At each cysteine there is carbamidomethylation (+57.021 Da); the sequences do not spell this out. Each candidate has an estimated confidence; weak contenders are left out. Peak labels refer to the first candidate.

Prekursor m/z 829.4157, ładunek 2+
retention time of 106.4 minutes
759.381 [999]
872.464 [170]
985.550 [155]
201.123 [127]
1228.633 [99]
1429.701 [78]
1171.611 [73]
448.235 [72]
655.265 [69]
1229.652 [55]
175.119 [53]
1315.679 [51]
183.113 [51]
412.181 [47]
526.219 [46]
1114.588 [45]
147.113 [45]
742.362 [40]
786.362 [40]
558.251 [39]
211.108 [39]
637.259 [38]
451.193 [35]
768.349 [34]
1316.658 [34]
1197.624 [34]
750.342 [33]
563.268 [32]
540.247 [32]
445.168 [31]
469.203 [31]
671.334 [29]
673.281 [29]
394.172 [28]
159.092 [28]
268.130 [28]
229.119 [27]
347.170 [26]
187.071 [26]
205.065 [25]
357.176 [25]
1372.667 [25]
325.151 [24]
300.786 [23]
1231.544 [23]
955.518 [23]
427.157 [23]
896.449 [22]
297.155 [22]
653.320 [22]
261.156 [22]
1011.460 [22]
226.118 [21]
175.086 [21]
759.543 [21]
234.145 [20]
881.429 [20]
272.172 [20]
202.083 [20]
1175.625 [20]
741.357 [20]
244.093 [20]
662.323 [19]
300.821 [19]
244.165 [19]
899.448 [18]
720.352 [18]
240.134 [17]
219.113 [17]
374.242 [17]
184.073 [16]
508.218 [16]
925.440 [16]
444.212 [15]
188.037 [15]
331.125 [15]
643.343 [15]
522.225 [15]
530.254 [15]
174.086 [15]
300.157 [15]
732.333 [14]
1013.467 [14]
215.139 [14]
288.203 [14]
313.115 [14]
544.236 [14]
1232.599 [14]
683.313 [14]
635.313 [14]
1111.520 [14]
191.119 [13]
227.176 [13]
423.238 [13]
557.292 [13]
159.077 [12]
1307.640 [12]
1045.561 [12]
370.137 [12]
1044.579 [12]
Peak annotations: 175.119 y1+, 288.203 y2+, 448.235 y3+, 563.268 y4+, 662.323 y5+, 759.381 y6+, 872.464 y7+, 985.550 y8+, 1114.588 y9+, 1171.611 y10+, 1228.633 y11+, 1315.679 y12+, 1372.667 y13+, 1429.701 y14+, 229.119 b2+, 544.236 b7+, 673.281 b8+, 786.362 b9+, 899.448 b10+, 742.362 y6-NH3+, 211.108 b2-H2O+, 268.130 b3-H2O+, 325.151 b4-H2O+, 412.181 b5-H2O+, 469.203 b6-H2O+, 526.219 b7-H2O+, 655.265 b8-H2O+, 768.349 b9-H2O+, 881.429 b10-H2O+, 201.123 a2+, 159.077 internal-GE-CO, 184.073 internal-GGS-H2O, 187.071 internal-GE, 202.083 internal-GGS, 227.176 internal-LI, 244.093 internal-GGE, 300.157 internal-GEL, 331.125 internal-SGGE, 357.176 internal-GGEL
Interpretation: EVGGSGGELIPVDCLR
Estimated confidence: firm
Modifications: only the fixed ones | Monoisotopic mass: 1656.8141 Da | Mass error: +1.6 ppm | Intensity explained: 67% | Bonds covered: 14 of 15 | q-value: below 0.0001

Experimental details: The sample derives from Rattus norvegicus. Experimental condition: strain: Sprague-Dawley; material: liver; treatment: disulfiram; dose: 100 mg/kg body weight; medium: standard diet; time: 12 weeks. Digestion protease: trypsin. The fragmentation method was HCD, and the measurements were made on Q Exactive.